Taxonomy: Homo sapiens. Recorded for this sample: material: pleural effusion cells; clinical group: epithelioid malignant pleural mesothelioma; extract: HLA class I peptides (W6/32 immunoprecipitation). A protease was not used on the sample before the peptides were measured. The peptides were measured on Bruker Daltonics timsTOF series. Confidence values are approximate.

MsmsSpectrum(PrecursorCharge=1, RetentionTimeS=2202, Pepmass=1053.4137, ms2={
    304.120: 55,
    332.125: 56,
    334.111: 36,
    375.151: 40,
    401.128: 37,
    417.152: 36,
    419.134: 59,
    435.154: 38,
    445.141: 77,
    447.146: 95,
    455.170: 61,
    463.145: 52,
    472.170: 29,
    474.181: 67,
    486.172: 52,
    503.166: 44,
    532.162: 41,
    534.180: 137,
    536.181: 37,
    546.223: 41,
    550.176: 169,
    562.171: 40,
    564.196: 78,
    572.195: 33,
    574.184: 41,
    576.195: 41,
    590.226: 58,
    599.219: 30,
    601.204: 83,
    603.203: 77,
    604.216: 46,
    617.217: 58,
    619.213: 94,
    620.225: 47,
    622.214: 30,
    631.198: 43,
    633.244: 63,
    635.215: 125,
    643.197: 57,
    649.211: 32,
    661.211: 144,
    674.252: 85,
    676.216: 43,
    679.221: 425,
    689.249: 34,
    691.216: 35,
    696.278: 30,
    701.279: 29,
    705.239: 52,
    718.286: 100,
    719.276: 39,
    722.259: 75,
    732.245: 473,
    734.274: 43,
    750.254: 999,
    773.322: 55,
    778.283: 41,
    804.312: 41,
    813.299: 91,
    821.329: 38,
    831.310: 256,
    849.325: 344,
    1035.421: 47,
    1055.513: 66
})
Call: DTSDMEAVW
How sure: firm
Could also be: n/a
Formula: C44H64N10O18S
Error: -5.4 ppm
Intensity explained: 56%
Bond coverage: 5 of 8
Taxon: Homo sapiens
Observed mass: 1052.406 Da
Stretches of unproven order: D1-D4
Interpreted peaks:
m/z 419.13: b4
m/z 550.18: b5
m/z 679.22: b6
m/z 750.25: b7
m/z 849.33: b8
m/z 401.13: b4-H2O
m/z 532.16: b5-H2O
m/z 661.21: b6-H2O
m/z 732.25: b7-H2O
m/z 831.31: b8-H2O
m/z 722.26: a7
m/z 821.33: a8
m/z 332.13: MEA internal
m/z 435.15: TSDM internal
m/z 447.15: DMEA internal
m/z 463.15: SDME internal